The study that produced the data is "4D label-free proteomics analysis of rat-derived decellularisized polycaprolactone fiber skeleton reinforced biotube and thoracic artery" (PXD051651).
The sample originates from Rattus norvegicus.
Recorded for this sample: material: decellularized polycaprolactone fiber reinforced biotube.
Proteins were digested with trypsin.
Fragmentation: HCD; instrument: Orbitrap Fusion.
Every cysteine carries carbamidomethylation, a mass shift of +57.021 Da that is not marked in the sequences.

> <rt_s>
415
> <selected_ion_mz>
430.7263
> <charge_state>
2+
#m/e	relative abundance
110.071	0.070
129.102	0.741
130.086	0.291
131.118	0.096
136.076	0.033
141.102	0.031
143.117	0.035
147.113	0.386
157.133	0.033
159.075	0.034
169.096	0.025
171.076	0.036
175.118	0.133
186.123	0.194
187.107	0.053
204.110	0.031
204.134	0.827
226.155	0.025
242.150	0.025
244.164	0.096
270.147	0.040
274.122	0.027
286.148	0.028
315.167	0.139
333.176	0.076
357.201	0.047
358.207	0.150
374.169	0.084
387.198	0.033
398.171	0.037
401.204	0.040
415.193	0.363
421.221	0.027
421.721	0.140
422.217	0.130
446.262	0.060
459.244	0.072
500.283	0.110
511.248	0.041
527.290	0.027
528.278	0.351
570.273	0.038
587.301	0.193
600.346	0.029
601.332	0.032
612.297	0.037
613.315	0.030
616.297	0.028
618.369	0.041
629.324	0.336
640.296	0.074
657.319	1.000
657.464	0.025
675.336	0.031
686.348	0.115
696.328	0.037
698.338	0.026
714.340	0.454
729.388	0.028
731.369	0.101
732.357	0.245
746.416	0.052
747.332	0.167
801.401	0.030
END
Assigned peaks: y1-H2O (129.102) | y1-NH3 (130.086) | y1 (147.113) | y2-H2O (186.123) | y2-NH3 (187.107) | y2 (204.134) | b2 (286.148) | y3-H2O (315.167) | y3 (333.176) | a3 (387.198) | b3-NH3 (398.171) | b3 (415.193) | p-H2O++ (421.721) | p-NH3++ (422.217) | y4 (446.262) | a4 (500.283) | b4-NH3 (511.248) | b4 (528.278) | a5 (629.324) | b5-NH3 (640.296) | b5 (657.319) | a6 (686.348) | b6-H2O (696.328) | b6 (714.340)
Best hit: REEIEGK
Probability: 0.99
Could also be: -
Modifications: none; Theoretical neutral mass: 859.4399 Da; Matched intensity: 72%; Backbone bonds with an ion: 5 of 6; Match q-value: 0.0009; Observed mass: 859.438 Da; Termini: one end was not made by the enzyme; Residues the ladder does not order: R1-E2